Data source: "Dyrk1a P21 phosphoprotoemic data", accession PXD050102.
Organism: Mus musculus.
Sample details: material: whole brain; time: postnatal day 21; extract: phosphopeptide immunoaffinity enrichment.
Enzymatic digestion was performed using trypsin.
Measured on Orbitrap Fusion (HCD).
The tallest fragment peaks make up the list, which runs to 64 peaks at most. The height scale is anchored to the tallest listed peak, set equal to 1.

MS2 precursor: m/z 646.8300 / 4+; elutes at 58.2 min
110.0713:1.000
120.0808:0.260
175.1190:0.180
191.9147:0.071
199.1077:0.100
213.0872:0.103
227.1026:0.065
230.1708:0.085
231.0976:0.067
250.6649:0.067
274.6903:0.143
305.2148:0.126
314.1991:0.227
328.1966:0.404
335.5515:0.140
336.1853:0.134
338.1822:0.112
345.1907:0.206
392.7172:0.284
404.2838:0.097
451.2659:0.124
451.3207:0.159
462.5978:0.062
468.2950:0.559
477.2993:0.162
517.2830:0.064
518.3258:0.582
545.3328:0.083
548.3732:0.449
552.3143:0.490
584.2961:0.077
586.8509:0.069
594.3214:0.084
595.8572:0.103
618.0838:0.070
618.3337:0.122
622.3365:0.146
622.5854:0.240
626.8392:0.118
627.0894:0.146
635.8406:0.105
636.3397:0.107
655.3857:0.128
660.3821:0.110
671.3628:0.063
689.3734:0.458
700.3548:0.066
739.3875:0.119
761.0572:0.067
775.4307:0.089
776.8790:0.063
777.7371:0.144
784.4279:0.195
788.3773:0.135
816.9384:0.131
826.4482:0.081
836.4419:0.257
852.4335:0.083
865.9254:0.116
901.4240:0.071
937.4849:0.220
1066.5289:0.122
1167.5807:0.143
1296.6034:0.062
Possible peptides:
- [+304.2071]-EK[+304.2071]S[+79.9663]PGTETETFHTIYR, 0.99
Formula: C99[13C]14H177N24[15N]4O38P
Theoretical neutral mass: 2583.2867 Da
Mass error: +1.6 ppm
Share of listed intensity explained: 54%
Cleavages seen: 11 of 15
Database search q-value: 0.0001
From protein: Transmembrane protein 186 (Tmem186, Q9CR76)
Location: 46-61
Taxon: Mus musculus
Observed mass: 2583.291 Da
Assigned peaks: 110.0713 imm H | 468.2950 b3-H3PO4^2 | 552.3143 y4 | 689.3734 y5 | 120.0808 imm F | 836.4419 y6 | 622.5854 parent-H3PO4^4 M+1 | 937.4849 y7 | 345.1907 y5^2 | 175.1190 y1 | 622.3365 parent-H3PO4^4 | 1167.5807 y9 | 336.1853 y5-H2O^2 | 305.2148 whole tag | 451.2659 y3 | 1066.5289 y8 | 865.9254 b10-H2O^2 | 338.1822 y2 | 660.3821 b7-H3PO4^2 | 636.3397 b6-H2O^2 M+1 | 635.8406 b6-H2O^2 | 213.0872 TE-H2O internal | 595.8572 b6-H3PO4^2 | 594.3214 b5^2 | 545.3328 b5-H3PO4^2 | 584.2961 y9^2 | 231.0976 TE internal | 700.3548 b7-H2O^2 | 517.2830 b3^2 | 671.3628 y5-H2O